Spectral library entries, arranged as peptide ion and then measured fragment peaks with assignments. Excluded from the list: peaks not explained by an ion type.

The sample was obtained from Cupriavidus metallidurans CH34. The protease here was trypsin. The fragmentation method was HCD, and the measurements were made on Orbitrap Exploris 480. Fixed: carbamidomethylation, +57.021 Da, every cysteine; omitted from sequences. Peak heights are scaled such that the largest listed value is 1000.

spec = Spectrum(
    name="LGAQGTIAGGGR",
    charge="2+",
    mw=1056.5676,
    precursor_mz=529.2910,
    data=[(129.066, 85, "internal GA"), (143.118, 44, "a2"), (158.092, 30, "y1-NH3"), (171.113, 436, "b2"), (175.118, 57, "y1"), (186.086, 25, "internal QG"), (200.103, 129, "internal AQ"), (215.114, 18, "y2-NH3"), (224.139, 14, "b3-H2O"), (242.149, 140, "b3"), (257.124, 89, "internal GAQ"), (269.125, 28, "internal QGT-H2O"), (287.135, 21, "internal QGT"), (289.163, 35, "y3"), (299.170, 20, "internal IAGG"), (314.146, 23, "internal GAQG"), (329.156, 40, "y4-NH3"), (342.212, 29, "a4"), (346.183, 268, "y4"), (370.212, 34, "b4"), (399.714, 161, "y9-H2O 2+"), (408.718, 20, "y9 2+"), (417.220, 452, "y5"), (427.225, 28, "b5"), (435.234, 14, "y10-H2O 2+"), (463.742, 20, "y11-H2O 2+"), (510.266, 35, "b6-H2O"), (520.282, 18, "precursor-H2O 2+"), (631.352, 239, "y7"), (670.360, 98, "y8-H2O"), (688.373, 1000, "y8"), (798.424, 37, "y9-H2O"), (799.405, 171, "y9-NH3"), (816.429, 198, "y9"), (887.467, 85, "y10"), (926.477, 17, "y11-H2O"), (927.464, 62, "y11-NH3"), (944.489, 278, "y11")]
)
Estimated confidence: confident